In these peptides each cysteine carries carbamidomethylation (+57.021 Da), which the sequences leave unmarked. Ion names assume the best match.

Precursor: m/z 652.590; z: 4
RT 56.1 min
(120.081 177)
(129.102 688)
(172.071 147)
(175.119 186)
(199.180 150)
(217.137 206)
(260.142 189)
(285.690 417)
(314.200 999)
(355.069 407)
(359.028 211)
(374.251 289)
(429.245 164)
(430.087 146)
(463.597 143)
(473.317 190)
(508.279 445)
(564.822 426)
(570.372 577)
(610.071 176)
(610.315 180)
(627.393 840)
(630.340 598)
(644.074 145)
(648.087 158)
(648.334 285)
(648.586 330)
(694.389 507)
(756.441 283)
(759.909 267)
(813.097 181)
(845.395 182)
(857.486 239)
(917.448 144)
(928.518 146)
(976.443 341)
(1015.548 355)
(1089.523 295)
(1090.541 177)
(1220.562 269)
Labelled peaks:
175.119,y1+ +R
374.251,y3+ +KA
473.317,y4+ +V
570.372,y5+ +P
285.690,y5++
627.393,y6+ +G
314.200,y6++
756.441,y7+ +E
857.486,y8+ +T
429.245,y8++
928.518,y9+ +A
1015.548,y10+ +S
508.279,y10++
564.822,y11++ +I
630.340,y12++ +M
694.389,y13++ +K
759.909,y14++ +M
172.071,b2+ +GN
845.395,b8+
976.443,b9+ +M
1089.523,b10+ +I
1220.562,b11+ +M
917.448,b17-H2O++
648.087,precursor-H2O++++
648.334,precursor-NH3++++
260.142,int MK
648.586,precursor-NH3++++ isotope
Interpretation: GNSEEKSLMIMKMISATEGPVKAR
Certainty: confident, 99%
Monoisotopic mass: 2606.3230 Da | Bonds covered: 16 of 23 | Protein: MTOR-associated protein MEAK7 (MEAK7, Q6P9B6) | Position in protein: 101-124 | Measured neutral mass: 2606.331 Da

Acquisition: Source species: Homo sapiens. Digestion was done with trypsin. Fragmentation method: HCD.